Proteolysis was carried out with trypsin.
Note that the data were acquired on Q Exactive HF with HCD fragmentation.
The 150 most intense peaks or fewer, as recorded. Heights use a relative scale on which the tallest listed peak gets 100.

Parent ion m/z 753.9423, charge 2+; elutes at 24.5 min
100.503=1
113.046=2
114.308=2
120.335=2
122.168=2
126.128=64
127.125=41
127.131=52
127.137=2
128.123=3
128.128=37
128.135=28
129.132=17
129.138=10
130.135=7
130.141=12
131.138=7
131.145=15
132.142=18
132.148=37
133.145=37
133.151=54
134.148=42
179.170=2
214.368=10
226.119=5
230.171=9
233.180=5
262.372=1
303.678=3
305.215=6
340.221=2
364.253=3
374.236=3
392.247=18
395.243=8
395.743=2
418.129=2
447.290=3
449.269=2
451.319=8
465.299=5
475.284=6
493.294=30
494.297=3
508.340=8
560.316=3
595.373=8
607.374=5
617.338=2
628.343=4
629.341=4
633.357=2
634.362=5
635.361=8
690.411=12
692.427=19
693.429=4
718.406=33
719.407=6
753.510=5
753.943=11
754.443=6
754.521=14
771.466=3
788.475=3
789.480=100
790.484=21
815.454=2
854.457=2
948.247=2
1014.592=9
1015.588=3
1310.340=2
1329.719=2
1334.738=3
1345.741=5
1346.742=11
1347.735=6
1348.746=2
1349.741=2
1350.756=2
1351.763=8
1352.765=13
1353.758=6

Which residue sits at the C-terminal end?
It is lysine (K).

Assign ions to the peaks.
m/z 451.319: y1+ +K[TMTpro]
m/z 508.340: y2+ +G
m/z 595.373: y3+ +S
m/z 692.427: y4+ +P
m/z 789.480: y5+ +P
m/z 395.243: y5++
m/z 1014.592: y7+ +PQ
m/z 392.247: b1+ +[TMTpro]-S
m/z 493.294: b2+ +T
m/z 718.406: b4+ +PQ
m/z 815.454: b5+ +P
m/z 771.466: y5-H2O+
m/z 475.284: b2-H2O+
m/z 364.253: a1+
m/z 465.299: a2+
m/z 690.411: a4+
m/z 753.943: precursor++
m/z 226.119: internal PQ
m/z 305.215: intact tag
m/z 126.128: reporter ion
m/z 127.125: reporter ion
m/z 127.131: reporter ion
m/z 127.137: reporter ion
m/z 128.123: reporter ion
m/z 128.128: reporter ion
m/z 128.135: reporter ion
m/z 129.132: reporter ion
m/z 129.138: reporter ion
m/z 130.135: reporter ion
m/z 130.141: reporter ion
m/z 131.138: reporter ion
m/z 131.145: reporter ion
m/z 132.142: reporter ion
m/z 132.148: reporter ion
m/z 133.145: reporter ion
m/z 133.151: reporter ion
m/z 134.148: reporter ion
m/z 395.743: y5++ M+1
m/z 494.297: b2+ M+1
m/z 693.429: y4+ M+1
m/z 719.407: b4+ M+1
m/z 754.443: precursor++ M+1
m/z 790.484: y5+ M+1
m/z 1015.588: y7+ M+1

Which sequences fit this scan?
1. [TMTpro]-STPQPPSGK[TMTpro] 99%

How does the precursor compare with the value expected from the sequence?
The computed m/z is 753.9422; the error is therefore +0.1 ppm.